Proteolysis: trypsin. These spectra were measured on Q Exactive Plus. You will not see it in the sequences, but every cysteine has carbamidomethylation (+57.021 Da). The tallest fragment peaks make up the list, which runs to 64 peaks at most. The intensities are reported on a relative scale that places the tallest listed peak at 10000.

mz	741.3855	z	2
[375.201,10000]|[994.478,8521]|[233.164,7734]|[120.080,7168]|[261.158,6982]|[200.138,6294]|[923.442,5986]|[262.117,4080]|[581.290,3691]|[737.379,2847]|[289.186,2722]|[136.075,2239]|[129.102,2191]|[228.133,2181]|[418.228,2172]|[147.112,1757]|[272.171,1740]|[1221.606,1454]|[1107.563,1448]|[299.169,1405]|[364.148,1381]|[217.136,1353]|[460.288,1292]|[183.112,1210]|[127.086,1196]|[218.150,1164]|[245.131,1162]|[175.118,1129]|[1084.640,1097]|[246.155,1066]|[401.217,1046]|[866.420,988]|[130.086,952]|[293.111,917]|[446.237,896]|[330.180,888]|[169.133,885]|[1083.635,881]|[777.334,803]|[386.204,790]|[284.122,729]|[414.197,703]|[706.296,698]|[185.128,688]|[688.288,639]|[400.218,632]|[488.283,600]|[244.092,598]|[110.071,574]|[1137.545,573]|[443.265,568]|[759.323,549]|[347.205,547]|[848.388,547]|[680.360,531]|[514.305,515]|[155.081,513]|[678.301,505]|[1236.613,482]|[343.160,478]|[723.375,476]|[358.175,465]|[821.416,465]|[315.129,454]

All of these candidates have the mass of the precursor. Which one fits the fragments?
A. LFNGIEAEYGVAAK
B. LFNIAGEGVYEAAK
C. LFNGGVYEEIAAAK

B, sequence LFNIAGEGVYEAAK.

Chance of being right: 99%
Ions assigned: imm(F) 120.08; y1-H2O 129.10; y1-NH3 130.09; imm(Y) 136.08; y1 147.11; int IA 185.13; y2-H2O 200.14; y2 218.15; int NI 228.13; a2 233.16; int GEG 244.09; b2 261.16; int FN 262.12; y3 289.19; int YE 293.11; int NIA 299.17; int AGEG 315.13; int GEGV 343.16; a3 347.21; b3-NH3 358.18; int YEA 364.15; b3 375.20; y4-H2O 400.22; y4 418.23; int FNIA 446.24; a4 460.29; b4 488.28; y5 581.29; y6 680.36; y7 737.38; y8 866.42; y9 923.44; y10 994.48; y11 1107.56; y12 1221.61